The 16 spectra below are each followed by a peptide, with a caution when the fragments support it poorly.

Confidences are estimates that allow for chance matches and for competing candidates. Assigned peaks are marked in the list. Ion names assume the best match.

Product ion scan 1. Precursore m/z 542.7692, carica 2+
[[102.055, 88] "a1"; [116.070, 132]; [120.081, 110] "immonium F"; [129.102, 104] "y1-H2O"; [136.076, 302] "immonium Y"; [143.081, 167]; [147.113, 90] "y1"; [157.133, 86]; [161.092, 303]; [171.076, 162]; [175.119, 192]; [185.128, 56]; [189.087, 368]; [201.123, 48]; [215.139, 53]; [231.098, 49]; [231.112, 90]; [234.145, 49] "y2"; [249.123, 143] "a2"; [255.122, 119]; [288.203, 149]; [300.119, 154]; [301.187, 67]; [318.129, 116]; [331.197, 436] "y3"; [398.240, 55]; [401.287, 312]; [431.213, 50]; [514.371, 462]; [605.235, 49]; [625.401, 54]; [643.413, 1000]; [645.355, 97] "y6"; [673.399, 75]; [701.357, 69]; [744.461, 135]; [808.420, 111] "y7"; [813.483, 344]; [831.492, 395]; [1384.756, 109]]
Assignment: EFYNSIPSK - fairly high, 85%

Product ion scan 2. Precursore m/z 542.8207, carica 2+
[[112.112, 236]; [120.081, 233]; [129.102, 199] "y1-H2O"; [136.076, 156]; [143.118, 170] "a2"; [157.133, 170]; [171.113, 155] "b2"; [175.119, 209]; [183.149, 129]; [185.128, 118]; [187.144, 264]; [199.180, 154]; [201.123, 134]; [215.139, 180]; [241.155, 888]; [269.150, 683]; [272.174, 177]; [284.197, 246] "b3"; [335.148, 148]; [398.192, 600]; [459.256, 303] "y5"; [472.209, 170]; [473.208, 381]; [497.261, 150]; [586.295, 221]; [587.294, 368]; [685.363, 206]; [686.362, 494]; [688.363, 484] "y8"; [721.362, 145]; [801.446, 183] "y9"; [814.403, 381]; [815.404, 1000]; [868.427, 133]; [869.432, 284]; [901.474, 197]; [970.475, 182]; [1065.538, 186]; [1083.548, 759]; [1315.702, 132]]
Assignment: GILLTGAPGTGK - medium, 80%

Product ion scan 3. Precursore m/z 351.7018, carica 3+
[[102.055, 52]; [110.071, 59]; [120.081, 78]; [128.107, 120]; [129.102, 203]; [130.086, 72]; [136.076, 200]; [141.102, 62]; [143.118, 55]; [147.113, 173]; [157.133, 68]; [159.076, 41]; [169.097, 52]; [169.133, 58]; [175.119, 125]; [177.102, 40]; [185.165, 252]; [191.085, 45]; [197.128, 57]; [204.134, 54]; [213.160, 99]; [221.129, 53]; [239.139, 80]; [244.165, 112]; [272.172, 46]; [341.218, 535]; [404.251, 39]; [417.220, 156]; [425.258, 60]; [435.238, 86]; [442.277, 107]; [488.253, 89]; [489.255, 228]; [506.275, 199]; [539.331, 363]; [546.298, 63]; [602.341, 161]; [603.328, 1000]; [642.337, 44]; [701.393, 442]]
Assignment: no peptide assigned

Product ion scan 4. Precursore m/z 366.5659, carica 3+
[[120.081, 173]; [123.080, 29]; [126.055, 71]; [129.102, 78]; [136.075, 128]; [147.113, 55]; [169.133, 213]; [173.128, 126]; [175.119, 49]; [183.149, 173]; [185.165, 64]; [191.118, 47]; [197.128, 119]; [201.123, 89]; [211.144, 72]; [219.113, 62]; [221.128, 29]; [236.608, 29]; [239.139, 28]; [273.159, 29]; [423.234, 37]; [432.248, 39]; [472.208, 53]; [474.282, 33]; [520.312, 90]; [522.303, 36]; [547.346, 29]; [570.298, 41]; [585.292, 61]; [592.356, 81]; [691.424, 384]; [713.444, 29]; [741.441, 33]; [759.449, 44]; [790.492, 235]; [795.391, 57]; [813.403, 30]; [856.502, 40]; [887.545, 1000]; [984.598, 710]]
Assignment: unknown

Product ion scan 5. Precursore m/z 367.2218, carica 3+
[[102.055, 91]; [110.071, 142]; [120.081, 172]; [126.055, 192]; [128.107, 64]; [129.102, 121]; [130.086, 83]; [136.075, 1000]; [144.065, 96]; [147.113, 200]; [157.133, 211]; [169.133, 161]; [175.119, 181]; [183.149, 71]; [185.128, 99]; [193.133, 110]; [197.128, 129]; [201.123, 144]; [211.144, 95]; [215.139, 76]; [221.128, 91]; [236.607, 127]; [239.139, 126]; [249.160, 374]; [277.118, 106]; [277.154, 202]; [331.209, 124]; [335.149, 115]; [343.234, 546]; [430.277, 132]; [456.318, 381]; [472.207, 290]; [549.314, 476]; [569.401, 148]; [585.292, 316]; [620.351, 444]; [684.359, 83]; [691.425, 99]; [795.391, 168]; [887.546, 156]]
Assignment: no reliable match

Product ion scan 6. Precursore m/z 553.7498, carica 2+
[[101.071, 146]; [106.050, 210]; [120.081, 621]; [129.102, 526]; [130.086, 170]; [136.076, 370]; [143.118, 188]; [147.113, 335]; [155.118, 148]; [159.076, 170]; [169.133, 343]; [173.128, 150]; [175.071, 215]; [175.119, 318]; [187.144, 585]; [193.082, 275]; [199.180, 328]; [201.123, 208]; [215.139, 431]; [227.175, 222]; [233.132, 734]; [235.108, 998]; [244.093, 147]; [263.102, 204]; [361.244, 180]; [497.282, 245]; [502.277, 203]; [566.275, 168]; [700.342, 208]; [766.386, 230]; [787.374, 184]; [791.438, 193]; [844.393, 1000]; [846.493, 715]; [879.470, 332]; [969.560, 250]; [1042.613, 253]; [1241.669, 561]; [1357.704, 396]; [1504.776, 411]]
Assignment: unassigned

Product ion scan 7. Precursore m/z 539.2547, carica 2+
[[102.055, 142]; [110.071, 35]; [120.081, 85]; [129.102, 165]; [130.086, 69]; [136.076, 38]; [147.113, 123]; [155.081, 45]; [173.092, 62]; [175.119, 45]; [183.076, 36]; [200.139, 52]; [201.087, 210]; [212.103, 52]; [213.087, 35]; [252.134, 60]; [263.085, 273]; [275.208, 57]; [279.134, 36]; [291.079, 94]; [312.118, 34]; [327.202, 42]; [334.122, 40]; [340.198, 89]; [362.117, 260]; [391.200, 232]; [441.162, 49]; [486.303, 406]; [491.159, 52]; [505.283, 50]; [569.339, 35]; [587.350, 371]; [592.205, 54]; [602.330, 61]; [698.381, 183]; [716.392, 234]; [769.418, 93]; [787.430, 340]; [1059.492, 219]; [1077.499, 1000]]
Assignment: unknown

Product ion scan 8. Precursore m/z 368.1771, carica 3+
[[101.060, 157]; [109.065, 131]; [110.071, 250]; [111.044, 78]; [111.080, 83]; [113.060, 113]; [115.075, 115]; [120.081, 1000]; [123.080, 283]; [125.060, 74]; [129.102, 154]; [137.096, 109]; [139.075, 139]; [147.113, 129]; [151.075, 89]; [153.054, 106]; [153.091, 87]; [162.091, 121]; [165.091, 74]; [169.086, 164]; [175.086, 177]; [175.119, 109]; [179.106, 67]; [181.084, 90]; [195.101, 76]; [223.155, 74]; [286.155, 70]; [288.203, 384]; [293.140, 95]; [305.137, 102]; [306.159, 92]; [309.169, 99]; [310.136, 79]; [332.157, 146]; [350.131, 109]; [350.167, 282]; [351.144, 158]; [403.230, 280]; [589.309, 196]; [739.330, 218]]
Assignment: unknown

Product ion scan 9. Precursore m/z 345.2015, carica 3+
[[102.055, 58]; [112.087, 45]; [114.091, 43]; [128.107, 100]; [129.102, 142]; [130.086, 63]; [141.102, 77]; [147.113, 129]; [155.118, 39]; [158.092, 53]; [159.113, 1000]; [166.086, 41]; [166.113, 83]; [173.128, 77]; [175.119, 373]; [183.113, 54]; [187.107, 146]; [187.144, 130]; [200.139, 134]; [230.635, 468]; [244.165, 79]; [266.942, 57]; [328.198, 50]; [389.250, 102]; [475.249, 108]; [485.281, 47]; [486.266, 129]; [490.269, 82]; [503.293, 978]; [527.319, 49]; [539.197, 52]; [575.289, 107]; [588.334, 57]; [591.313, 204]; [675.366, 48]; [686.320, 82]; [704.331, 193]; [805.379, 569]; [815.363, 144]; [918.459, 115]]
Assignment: no confident match

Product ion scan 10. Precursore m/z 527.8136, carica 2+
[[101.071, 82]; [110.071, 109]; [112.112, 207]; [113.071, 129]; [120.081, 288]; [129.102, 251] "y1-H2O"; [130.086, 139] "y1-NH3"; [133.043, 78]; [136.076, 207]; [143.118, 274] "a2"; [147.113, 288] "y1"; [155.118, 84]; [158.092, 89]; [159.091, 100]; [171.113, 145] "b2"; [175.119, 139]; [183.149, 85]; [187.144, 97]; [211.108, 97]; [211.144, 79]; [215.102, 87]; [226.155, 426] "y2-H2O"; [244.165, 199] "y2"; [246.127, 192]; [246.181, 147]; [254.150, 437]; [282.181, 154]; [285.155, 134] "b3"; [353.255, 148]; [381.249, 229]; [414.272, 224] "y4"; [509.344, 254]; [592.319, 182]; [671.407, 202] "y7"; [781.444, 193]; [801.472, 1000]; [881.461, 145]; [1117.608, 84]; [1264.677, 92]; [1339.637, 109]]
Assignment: GLNVSVAGIPK - fairly high, 85%

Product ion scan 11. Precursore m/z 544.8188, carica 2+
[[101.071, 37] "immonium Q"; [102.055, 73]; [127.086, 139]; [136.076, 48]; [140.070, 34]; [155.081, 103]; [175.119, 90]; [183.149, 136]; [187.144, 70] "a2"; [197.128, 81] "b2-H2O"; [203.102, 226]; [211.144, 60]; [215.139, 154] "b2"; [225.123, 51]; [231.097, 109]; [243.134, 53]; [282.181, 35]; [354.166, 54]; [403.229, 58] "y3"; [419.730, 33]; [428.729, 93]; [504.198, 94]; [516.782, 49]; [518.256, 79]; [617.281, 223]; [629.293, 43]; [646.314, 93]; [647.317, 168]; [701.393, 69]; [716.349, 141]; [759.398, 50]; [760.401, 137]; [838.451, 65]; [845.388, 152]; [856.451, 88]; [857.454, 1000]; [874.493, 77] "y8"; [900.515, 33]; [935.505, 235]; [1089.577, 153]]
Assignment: TLSSIALQQK - very low, 30%

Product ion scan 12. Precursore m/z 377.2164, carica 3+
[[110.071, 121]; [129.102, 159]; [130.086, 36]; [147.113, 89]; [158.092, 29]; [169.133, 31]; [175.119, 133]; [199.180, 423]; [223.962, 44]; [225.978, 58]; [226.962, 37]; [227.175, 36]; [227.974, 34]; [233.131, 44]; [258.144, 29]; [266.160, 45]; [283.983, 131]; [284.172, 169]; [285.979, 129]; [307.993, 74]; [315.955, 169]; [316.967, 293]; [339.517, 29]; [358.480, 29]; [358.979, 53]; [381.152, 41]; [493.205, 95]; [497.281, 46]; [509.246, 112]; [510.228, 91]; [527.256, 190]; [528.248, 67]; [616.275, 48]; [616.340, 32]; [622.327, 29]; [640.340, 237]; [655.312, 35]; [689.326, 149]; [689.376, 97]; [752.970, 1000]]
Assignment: unidentified

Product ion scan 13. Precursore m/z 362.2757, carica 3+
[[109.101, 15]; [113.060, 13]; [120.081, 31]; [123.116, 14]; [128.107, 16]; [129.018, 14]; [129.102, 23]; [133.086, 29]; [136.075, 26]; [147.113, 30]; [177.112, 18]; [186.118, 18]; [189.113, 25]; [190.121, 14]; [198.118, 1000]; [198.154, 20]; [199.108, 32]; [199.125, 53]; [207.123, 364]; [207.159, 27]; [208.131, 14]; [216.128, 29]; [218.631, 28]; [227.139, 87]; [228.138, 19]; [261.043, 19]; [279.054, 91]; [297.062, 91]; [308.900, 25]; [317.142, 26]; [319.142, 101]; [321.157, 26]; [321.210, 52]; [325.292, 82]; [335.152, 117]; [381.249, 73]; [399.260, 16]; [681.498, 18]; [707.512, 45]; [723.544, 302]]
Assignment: not identified

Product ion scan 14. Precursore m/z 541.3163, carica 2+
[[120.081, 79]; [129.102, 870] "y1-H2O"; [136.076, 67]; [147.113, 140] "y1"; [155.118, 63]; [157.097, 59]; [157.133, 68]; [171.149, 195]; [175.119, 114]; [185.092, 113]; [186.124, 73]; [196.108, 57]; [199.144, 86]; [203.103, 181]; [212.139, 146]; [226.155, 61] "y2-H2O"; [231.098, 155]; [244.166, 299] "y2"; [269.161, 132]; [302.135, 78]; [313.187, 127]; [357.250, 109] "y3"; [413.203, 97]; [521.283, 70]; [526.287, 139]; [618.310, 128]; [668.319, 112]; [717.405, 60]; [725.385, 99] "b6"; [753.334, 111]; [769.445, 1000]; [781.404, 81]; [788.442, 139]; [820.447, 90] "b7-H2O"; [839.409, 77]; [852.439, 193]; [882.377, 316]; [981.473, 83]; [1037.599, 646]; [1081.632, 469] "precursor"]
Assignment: KLEPEQLPK - low, 60%

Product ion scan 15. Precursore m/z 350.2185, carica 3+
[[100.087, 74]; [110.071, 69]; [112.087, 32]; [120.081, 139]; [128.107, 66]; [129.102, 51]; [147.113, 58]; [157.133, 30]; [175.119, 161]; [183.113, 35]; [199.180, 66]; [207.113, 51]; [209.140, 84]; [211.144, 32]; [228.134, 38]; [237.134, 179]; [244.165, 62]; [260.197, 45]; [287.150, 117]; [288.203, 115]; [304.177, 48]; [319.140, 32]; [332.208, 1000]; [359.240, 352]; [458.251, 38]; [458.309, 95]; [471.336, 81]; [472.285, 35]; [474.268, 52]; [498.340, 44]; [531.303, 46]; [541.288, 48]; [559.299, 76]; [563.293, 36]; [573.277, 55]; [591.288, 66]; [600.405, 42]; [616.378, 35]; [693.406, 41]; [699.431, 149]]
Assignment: no reliable match

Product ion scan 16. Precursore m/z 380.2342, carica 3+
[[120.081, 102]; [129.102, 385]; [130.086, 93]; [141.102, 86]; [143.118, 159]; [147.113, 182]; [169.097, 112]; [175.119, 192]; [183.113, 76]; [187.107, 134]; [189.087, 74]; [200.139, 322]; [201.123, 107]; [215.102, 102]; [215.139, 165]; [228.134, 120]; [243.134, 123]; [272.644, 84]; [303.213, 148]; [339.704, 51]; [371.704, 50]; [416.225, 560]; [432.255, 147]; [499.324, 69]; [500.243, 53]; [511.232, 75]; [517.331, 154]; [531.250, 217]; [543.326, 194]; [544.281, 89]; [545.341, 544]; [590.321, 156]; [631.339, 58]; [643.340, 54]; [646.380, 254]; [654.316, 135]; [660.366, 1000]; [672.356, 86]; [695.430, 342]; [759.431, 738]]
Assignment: no reliable match

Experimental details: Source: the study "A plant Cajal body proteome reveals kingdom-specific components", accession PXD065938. The sample derives from Nicotiana benthamiana. The peptides come from proteins digested with trypsin. The peak lists were processed by MaxQuant, which moves fragments of known charge to their 1+ m/z.